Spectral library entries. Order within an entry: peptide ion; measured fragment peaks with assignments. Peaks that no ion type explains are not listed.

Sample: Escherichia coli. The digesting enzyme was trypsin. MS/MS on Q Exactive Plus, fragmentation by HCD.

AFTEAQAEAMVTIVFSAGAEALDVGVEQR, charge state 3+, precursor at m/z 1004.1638
247.145: 104 [internal-VF]
303.177: 489 [y2]
329.145: 94 [internal-EAQ]
432.218: 661 [y3]
520.243: 109 [b5]
531.290: 256 [y4]
588.308: 1000 [y5]
687.379: 788 [y6]
802.399: 780 [y7]
848.365: 123 [b8]
915.485: 584 [y8]
919.420: 242 [b9]
986.525: 575 [y9]
1097.555: 142 [y10-H2O]
1115.555: 544 [y10]
1149.516: 152 [b11]
1186.593: 167 [y11]
1232.575: 158 [b12-H2O]
1243.618: 914 [y12]
1314.662: 213 [y13]
1345.623: 156 [b13-H2O]
1401.695: 147 [y14]
Confidence: 99%

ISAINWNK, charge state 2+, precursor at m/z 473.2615
84.081: 65 [imm(K-NH3)]
86.097: 1000 [imm(L/I)]
129.102: 115 [y1-H2O]
130.087: 41 [y1-NH3]
147.113: 84 [y1]
173.129: 152 [a2]
183.113: 52 [b2-H2O]
201.123: 96 [b2]
254.150: 53 [b3-H2O]
261.157: 34 [y2]
447.236: 26 [y3]
464.259: 22 [p-H2O++]
561.278: 46 [y4]
674.360: 34 [y5]
745.401: 55 [y6]
832.424: 35 [y7]
Confidence: 99%

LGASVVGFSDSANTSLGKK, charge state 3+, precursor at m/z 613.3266
129.102: 197 [y1-H2O]
143.118: 236 [a2]
147.112: 120 [y1]
159.076: 55 [internal-AS]
159.112: 192 [internal-SV-CO]
171.113: 1000 [b2]
177.102: 174 [internal-GF-CO]
186.124: 64 [internal-GK]
187.107: 137 [internal-SV]
198.087: 62 [internal-NT-H2O]
205.097: 57 [internal-GF]
216.098: 209 [internal-NT]
242.149: 249 [b3]
311.172: 189 [b4-H2O]
315.166: 166 [internal-GASV]
329.182: 122 [b4]
332.229: 189 [y3]
365.218: 55 [y7-H2O++]
386.239: 50 [internal-SLGK]
400.256: 122 [a5]
410.240: 142 [b5-H2O]
428.251: 69 [b5]
532.348: 161 [y5]
554.290: 138 [y11++]
627.817: 107 [y12++]
633.393: 124 [y6]
647.323: 55 [y13-H2O++]
656.330: 706 [y13++]
705.863: 818 [y14++]
730.406: 52 [y7-NH3]
747.433: 232 [y7]
755.402: 189 [y15++]
798.912: 280 [y16++]
818.472: 164 [y8]
834.438: 122 [y17++]
862.946: 413 [y18++]
905.503: 325 [y9]
1020.533: 280 [y10]
1107.562: 548 [y11]
1254.625: 122 [y12]
1311.654: 590 [y13]
1410.725: 190 [y14]
Confidence: 99%

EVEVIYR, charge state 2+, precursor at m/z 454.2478
72.081: 866 [imm(V)]
84.045: 112 [imm(E-H2O)]
86.097: 1000 [imm(L/I)]
102.055: 109 [a1]
136.076: 77 [imm(Y)]
158.092: 65 [y1-NH3]
175.119: 167 [y1]
201.124: 158 [a2]
211.108: 150 [b2-H2O]
229.118: 44 [b2]
338.183: 187 [y2]
340.149: 91 [b3-H2O]
451.265: 147 [y3]
550.329: 100 [y4]
679.368: 77 [y5]
Confidence: 99%